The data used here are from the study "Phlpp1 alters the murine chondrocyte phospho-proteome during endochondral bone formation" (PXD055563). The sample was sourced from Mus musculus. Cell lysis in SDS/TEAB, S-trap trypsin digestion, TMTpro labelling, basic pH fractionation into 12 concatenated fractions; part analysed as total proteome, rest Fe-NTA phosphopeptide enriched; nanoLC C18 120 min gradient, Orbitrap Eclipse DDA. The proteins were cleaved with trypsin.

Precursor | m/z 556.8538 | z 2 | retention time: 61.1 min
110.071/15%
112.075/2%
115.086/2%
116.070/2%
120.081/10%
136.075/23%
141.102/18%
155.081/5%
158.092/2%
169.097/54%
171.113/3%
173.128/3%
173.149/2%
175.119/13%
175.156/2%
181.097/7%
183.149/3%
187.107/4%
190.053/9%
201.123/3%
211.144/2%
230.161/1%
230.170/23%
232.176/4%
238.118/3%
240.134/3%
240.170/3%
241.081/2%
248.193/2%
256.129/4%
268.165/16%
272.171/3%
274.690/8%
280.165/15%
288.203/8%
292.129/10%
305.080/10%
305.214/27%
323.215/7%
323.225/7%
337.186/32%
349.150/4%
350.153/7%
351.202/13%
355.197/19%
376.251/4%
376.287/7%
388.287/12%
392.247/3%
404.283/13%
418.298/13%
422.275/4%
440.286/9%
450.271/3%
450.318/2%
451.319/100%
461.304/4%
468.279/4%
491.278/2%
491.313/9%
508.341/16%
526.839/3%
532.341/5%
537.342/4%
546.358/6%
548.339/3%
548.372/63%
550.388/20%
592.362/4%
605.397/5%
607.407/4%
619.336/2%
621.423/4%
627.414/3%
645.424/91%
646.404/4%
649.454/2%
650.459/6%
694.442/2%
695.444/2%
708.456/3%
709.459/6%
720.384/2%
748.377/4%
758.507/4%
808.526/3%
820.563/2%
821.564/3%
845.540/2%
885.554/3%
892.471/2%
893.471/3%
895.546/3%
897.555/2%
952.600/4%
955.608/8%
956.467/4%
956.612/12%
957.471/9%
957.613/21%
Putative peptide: PAVSLPPK[TMTpro] - near certain
Error: +0.4 ppm
Matched intensity: 49%
Backbone bonds with an ion: 6 of 7
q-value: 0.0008
Protein: N-alpha-acetyltransferase 15, NatA auxiliary subunit (Naa15, Q80UM3)
Protein positions: 2-9
Species: Mus musculus
Observed mass: 1111.693 Da
Fragment ions: [(451.32, "y1 +K[TMTpro]"), (548.37, "y2 +P"), (645.42, "y3 +P"), (758.51, "y4 +L"), (845.54, "y5 +S"), (169.10, "b2 +PA"), (268.17, "b3 +V"), (355.20, "b4 +S"), (468.28, "b5 +L"), (627.41, "y3-H2O"), (337.19, "b4-H2O"), (450.27, "b5-H2O"), (141.10, "a2"), (240.17, "a3"), (440.29, "a5"), (548.34, "parent-NH3++"), (171.11, "internal-AV"), (173.13, "internal-SL-CO"), (183.15, "internal-LP-CO"), (187.11, "internal-VS"), (201.12, "internal-SL"), (211.14, "internal-LP"), (305.21, "cleaved tag")]